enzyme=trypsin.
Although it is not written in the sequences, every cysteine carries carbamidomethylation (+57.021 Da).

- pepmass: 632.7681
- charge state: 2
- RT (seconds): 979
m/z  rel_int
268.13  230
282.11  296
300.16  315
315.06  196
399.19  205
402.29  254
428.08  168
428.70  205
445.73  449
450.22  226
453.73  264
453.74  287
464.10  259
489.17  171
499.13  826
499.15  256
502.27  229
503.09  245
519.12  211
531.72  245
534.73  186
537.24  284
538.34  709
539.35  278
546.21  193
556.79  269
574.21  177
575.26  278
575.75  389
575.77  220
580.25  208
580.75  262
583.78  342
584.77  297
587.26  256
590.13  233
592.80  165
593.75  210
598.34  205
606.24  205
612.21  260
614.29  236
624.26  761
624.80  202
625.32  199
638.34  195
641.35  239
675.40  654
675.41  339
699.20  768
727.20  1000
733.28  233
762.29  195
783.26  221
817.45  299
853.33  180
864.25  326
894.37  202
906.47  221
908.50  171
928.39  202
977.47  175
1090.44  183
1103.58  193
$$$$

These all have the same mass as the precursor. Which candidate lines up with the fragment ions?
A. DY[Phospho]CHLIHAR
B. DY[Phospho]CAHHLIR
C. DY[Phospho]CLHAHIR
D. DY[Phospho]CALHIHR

Choice B (DY[Phospho]CAHHLIR).

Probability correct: 0.99
Annotation:
727.20: b5
624.26: precursor-NH3++
538.34: y4
675.40: y5
583.78: precursor-H3PO4++
864.25: b6
453.74: y7++
575.26: y8++
590.13: b4
906.47: y7
489.17: b7++